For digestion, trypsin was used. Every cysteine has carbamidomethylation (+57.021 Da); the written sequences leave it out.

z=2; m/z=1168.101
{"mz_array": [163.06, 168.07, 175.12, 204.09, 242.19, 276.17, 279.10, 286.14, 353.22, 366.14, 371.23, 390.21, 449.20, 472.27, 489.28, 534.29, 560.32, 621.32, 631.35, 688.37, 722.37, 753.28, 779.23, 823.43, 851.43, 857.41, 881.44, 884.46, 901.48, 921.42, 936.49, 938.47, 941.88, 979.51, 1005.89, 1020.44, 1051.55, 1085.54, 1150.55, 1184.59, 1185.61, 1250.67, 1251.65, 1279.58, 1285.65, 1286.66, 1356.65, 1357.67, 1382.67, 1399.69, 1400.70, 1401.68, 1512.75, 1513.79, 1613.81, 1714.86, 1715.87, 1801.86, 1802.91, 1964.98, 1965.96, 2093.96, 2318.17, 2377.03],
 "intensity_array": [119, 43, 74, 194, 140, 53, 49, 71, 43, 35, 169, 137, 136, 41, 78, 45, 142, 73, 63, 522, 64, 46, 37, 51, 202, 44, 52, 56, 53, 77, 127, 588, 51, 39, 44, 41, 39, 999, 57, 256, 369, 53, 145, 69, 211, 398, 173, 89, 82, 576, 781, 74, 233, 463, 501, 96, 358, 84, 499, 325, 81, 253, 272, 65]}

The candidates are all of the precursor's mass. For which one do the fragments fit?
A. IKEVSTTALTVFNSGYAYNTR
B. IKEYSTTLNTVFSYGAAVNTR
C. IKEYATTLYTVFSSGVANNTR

It is B, IKEYSTTLNTVFSYGAAVNTR. Matched b and y ions by option: 6 for A, 25 for B and 7 for C.

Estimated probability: 0.99
What each peak is: {"y1": 175.12, "b2": 242.19, "y2": 276.17, "b3-H2O": 353.22, "b3": 371.23, "y3": 390.21, "y4": 489.28, "b4": 534.29, "y5": 560.32, "b5": 621.32, "y6": 631.35, "y7": 688.37, "b6": 722.37, "b7": 823.43, "y8": 851.43, "b8": 936.49, "y9": 938.47, "y10": 1085.54, "y11": 1184.59, "b11": 1250.67, "y12": 1285.65, "y13-NH3": 1382.67, "y13": 1399.69, "y13+i": 1400.70, "y14": 1512.75, "y15": 1613.81, "y16": 1714.86, "y18": 1964.98}